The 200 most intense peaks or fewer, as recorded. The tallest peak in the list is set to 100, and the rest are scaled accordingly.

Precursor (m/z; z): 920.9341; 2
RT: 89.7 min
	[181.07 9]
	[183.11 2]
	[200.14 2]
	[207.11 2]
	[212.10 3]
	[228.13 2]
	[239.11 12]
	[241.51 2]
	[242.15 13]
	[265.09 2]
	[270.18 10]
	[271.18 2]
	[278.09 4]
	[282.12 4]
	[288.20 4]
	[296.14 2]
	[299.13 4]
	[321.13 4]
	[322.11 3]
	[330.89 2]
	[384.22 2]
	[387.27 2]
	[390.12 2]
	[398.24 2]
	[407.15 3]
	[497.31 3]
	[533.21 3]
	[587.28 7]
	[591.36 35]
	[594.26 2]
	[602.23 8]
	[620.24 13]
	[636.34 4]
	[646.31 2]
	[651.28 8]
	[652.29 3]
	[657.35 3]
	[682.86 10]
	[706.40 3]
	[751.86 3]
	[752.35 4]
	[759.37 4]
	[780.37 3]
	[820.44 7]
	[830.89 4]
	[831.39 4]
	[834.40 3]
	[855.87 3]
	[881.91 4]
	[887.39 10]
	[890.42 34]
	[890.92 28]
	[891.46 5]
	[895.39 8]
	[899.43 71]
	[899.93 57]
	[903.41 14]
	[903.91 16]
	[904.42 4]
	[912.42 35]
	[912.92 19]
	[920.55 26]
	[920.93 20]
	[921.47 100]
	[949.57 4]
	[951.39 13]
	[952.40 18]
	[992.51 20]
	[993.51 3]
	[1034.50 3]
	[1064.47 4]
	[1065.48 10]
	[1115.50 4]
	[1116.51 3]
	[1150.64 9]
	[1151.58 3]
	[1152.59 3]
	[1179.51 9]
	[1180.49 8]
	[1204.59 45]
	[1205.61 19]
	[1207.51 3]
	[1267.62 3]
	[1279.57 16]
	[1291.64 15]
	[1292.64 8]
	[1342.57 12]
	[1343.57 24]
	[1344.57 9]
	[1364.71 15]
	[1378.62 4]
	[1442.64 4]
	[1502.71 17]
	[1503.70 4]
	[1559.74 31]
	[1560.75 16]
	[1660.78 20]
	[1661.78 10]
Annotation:
- y2 +RL, 288.20
- y3 +V, 387.27
- y5 +GF, 591.36
- y7 +ND, 820.44
- y8 +A, 891.46
- y9 +T, 992.51
- y11 +PD, 1204.59
- y12 +S, 1291.64
- y12 2+, 646.31
- y14 +PN, 1502.71
- y14 2+, 751.86
- y15 +G, 1559.74
- y15 2+, 780.37
- y16 +T, 1660.78
- y16 2+, 830.89
- b1 +[+43.0058]-H, 181.07
- b2 +T, 282.12
- y2-NH3, 271.18
- b3-H2O, 321.13
- b5-NH3, 533.21
- b6-NH3, 620.24
- prec-NH3 2+, 912.42
- prec 2+, 920.93
- int PNS, 299.13
- y16 2+ M+1, 831.39
- prec-NH3 2+ M+1, 912.92
- y9 M+1, 993.51
- y12 M+1, 1292.64
- y14 M+1, 1503.70
- y15 M+1, 1560.75
- y16 M+1, 1661.78
Peptide matches:
* [+43.0058]-HTGPNSPDTANDGFVRL (99%)
Mods: carbamylation on the N-terminus; Molecular formula: C77H117N25O28; Theoretical neutral mass: 1839.8500 Da; Mass error: +2.0 ppm; Intensity explained: 34%; Backbone bonds with an ion: 11 of 16; Order not fixed by the main ion series: P4-N5, P7-D8, N11-D12, G13-F14, R16-L17

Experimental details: This sample is of Homo sapiens origin. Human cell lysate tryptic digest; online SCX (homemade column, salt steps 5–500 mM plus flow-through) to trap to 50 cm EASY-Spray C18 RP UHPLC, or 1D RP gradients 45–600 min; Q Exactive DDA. Conditions of this sample: run type: fraction series; material: cell lysate tryptic digest; method: 2D SCX-RP UHPLC-MS/MS, long gradients; fraction: SCX 20 mM salt step. Fragmentation method: HCD.